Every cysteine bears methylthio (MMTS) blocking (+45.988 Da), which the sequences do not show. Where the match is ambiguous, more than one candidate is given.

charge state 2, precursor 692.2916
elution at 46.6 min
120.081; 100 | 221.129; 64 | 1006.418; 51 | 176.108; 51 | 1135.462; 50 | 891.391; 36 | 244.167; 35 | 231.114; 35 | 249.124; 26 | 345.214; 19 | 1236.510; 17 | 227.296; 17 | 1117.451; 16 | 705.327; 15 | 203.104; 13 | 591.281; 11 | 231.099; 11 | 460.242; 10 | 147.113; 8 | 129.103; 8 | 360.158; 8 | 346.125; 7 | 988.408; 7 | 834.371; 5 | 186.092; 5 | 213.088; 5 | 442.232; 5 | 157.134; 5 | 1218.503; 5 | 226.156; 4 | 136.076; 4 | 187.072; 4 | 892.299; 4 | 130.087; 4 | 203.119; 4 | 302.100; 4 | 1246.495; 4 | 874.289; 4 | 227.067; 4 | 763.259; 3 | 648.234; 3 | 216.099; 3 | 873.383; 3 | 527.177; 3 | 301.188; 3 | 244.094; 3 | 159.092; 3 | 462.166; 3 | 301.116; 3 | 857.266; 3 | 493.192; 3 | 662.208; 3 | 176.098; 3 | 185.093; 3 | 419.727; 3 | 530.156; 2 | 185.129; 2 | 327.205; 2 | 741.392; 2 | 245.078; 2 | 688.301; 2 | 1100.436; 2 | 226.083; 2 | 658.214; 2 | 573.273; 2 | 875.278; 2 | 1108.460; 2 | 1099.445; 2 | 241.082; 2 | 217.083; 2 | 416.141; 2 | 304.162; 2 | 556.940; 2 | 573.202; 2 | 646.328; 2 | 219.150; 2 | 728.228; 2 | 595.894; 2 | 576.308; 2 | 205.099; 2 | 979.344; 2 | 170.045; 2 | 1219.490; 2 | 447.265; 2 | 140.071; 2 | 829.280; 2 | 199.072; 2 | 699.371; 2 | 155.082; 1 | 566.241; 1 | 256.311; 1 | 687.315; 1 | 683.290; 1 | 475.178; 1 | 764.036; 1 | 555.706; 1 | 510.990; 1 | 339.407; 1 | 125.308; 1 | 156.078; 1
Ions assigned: 147.113: y1+ +K, 244.167: y2+ +P, 345.214: y3+ +T, 460.242: y4+ +D, 591.281: y5+ +M, 705.327: y6+ +N, 834.371: y7+ +E, 891.391: y8+ +G, 1006.418: y9+ +D, 1135.462: y10+ +E, 1236.510: y11+ +T, 249.124: b2+ +FT, 493.192: b4+ +ED, 129.103: y1-H2O+, 130.087: y1-NH3+, 226.156: y2-H2O+, 327.205: y3-H2O+, 442.232: y4-H2O+, 573.273: y5-H2O+, 687.315: y6-H2O+, 688.301: y6-NH3+, 873.383: y8-H2O+, 988.408: y9-H2O+, 1117.451: y10-H2O+, 1218.503: y11-H2O+, 1219.490: y11-NH3+, 231.114: b2-H2O+, 360.158: b3-H2O+, 221.129: a2+, 683.290: precursor-H2O++, 187.072: internal GE, 199.072: internal DT-H2O, 203.104: internal TE-CO, 213.088: internal TE-H2O, 216.099: internal EN-CO, 217.083: internal DT, 226.083: internal EN-H2O, 227.067: internal ED-H2O, 231.099: internal TE, 244.094: internal EN, 245.078: internal ED, 301.116: internal GEN, 302.100: internal EDG, 346.125: internal TED, 416.141: internal DGEN, 462.166: internal NMDT, 120.081: imm. F
Sequence: FTEDGENMDTPK
Confidence in the match: confident
Elemental formula: C57H86N14O24S; Theoretical neutral mass: 1382.5660 Da; Intensity explained: 77%; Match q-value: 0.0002; Neutral mass: 1382.569 Da; Order not shown by the fragments: none

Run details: The origin of the sample is Arabidopsis thaliana. Experimental condition: strain: Col-0; material: seedlings, 7-day-old; extract: streptavidin pull-down of biotinylated proteins, on-bead trypsin digest. Cleavage enzyme: trypsin. MS2 spectra: HCD, acquired on Orbitrap Exploris 480.